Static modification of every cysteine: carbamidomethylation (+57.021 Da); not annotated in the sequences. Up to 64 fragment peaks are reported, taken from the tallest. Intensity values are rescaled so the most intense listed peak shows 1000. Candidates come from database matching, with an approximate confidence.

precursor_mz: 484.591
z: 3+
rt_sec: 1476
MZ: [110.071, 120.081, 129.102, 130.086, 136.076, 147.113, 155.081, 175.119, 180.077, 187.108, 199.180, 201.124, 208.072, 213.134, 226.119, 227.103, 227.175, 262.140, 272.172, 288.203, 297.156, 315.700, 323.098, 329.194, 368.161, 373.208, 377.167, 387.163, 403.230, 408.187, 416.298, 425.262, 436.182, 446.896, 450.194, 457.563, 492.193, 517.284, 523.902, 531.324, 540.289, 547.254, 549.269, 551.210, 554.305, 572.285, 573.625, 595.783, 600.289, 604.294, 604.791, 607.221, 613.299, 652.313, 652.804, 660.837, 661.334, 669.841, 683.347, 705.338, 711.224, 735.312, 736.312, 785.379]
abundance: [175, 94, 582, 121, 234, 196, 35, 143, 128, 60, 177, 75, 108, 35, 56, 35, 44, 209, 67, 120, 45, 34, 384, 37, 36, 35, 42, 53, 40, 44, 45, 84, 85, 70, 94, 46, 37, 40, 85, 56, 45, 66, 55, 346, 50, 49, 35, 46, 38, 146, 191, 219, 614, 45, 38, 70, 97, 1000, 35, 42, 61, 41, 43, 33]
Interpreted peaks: 175.119 -> y(1) +R | 288.203 -> y(2) +L | 425.262 -> y(3) +H | 213.134 -> y(3) 2+ | 554.305 -> y(4) +E | 683.347 -> y(5) +E | 549.269 -> y(8) 2+ +REE | 613.299 -> y(9) 2+ +Q | 669.841 -> y(10) 2+ +L | 446.896 -> y(10) 3+ | 227.175 -> b(2) +IL | 604.294 -> y(9)-H2O 2+ | 604.791 -> y(9)-NH3 2+ | 660.837 -> y(10)-H2O 2+ | 661.334 -> y(10)-NH3 2+ | 199.180 -> a(2) | 110.071 -> H immonium
Candidates: {"ILQREEEEHLR": "confident"}
Mods: none | Calculated monoisotopic mass: 1450.7528 Da | Bond coverage: 8 of 10 | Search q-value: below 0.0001 | Protein match: Ras association domain-containing protein 1 (Rassf1, Q99MK9) | Protein positions: 307-317 | Taxon: Mus musculus | Residues whose order the peaks leave open: R4-E6

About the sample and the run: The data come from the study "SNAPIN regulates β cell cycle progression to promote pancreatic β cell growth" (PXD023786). Sample: Mus musculus. The study asks how SNAPIN promotes pancreatic beta cell growth. Flag-tagged SNAPIN or an empty vector was expressed in mouse Min6 beta cells and immunoprecipitated with Flag beads in triplicate, and the bound proteins were identified by LC-MS/MS to find SNAPIN-interacting proteins. Recorded for this sample: strain: Min6; material: pancreatic beta cell line cells; treatment: anti-Flag pull-down; extract: Flag immunoprecipitation eluate. The proteins were cleaved with trypsin. Instrument: Orbitrap Fusion Lumos (fragmentation by HCD).